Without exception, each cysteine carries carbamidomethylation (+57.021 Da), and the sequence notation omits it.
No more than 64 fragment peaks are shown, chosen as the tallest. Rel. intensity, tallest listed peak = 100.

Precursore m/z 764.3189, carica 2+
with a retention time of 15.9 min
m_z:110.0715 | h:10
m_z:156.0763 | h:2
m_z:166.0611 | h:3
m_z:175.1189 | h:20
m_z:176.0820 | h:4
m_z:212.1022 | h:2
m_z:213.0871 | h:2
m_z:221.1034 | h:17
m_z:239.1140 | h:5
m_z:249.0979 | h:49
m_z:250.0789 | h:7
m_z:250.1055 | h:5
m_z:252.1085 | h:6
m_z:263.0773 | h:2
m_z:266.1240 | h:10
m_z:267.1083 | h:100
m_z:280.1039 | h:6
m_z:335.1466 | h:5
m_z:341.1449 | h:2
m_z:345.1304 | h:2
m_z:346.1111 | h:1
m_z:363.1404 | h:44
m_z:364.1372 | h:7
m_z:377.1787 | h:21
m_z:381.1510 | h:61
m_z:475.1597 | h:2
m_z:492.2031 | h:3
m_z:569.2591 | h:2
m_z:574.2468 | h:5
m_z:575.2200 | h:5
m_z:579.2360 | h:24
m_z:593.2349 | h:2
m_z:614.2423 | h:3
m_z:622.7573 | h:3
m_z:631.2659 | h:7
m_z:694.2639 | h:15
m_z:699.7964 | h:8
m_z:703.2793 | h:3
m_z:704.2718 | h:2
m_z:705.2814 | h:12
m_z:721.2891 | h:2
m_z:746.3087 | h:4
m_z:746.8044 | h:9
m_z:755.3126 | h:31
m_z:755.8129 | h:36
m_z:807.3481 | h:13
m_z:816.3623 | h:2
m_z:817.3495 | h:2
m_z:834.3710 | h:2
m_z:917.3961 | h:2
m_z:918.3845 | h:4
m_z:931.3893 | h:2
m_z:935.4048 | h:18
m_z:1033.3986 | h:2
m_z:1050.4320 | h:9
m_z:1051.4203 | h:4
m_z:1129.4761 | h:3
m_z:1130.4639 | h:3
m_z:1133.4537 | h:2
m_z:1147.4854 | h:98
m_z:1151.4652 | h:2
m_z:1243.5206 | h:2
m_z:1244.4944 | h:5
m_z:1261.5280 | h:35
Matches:
* EHNPDQLDSDSDR | secure
PTMs: none | Chemical formula: C59H90N20O28 | Explained intensity: 87% | Cleavages seen: 11 of 12
Ion assignments:
m_z:110.0715 | h:10 | assignment:Imm-H
m_z:156.0763 | h:2 | assignment:?
m_z:166.0611 | h:3 | assignment:?
m_z:175.1189 | h:20 | assignment:y1
m_z:176.0820 | h:4 | assignment:?
m_z:212.1022 | h:2 | assignment:internal NP
m_z:213.0871 | h:2 | assignment:internal PD
m_z:221.1034 | h:17 | assignment:?
m_z:239.1140 | h:5 | assignment:a2
m_z:249.0979 | h:49 | assignment:b2-H2O
m_z:250.0789 | h:7 | assignment:?
m_z:250.1055 | h:5 | assignment:?
m_z:252.1085 | h:6 | assignment:internal HN
m_z:263.0773 | h:2 | assignment:?
m_z:266.1240 | h:10 | assignment:?
m_z:267.1083 | h:100 | assignment:b2
m_z:280.1039 | h:6 | assignment:?
m_z:335.1466 | h:5 | assignment:?
m_z:341.1449 | h:2 | assignment:internal PDQ
m_z:345.1304 | h:2 | assignment:?
m_z:346.1111 | h:1 | assignment:?
m_z:363.1404 | h:44 | assignment:b3-H2O
m_z:364.1372 | h:7 | assignment:?
m_z:377.1787 | h:21 | assignment:y3
m_z:381.1510 | h:61 | assignment:b3
m_z:475.1597 | h:2 | assignment:?
m_z:492.2031 | h:3 | assignment:y4
m_z:569.2591 | h:2 | assignment:internal PDQLD
m_z:574.2468 | h:5 | assignment:y10++
m_z:575.2200 | h:5 | assignment:b5-H2O
m_z:579.2360 | h:24 | assignment:y5
m_z:593.2349 | h:2 | assignment:b5
m_z:614.2423 | h:3 | assignment:?
m_z:622.7573 | h:3 | assignment:y11-NH3++
m_z:631.2659 | h:7 | assignment:y11++
m_z:694.2639 | h:15 | assignment:y6
m_z:699.7964 | h:8 | assignment:y12++
m_z:703.2793 | h:3 | assignment:b6-H2O
m_z:704.2718 | h:2 | assignment:?
m_z:705.2814 | h:12 | assignment:?
m_z:721.2891 | h:2 | assignment:b6
m_z:746.3087 | h:4 | assignment:?
m_z:746.8044 | h:9 | assignment:?
m_z:755.3126 | h:31 | assignment:parent-H2O++
m_z:755.8129 | h:36 | assignment:parent-H2O++ 13C
m_z:807.3481 | h:13 | assignment:y7
m_z:816.3623 | h:2 | assignment:b7-H2O
m_z:817.3495 | h:2 | assignment:b7-NH3
m_z:834.3710 | h:2 | assignment:b7
m_z:917.3961 | h:2 | assignment:y8-H2O
m_z:918.3845 | h:4 | assignment:y8-NH3
m_z:931.3893 | h:2 | assignment:b8-H2O
m_z:935.4048 | h:18 | assignment:y8
m_z:1033.3986 | h:2 | assignment:y9-NH3
m_z:1050.4320 | h:9 | assignment:y9
m_z:1051.4203 | h:4 | assignment:?
m_z:1129.4761 | h:3 | assignment:y10-H2O
m_z:1130.4639 | h:3 | assignment:y10-NH3
m_z:1133.4537 | h:2 | assignment:b10-H2O
m_z:1147.4854 | h:98 | assignment:y10
m_z:1151.4652 | h:2 | assignment:b10
m_z:1243.5206 | h:2 | assignment:y11-H2O
m_z:1244.4944 | h:5 | assignment:y11-NH3
m_z:1261.5280 | h:35 | assignment:y11

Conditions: The sample was prepared from Homo sapiens. Fragmentation was done with HCD.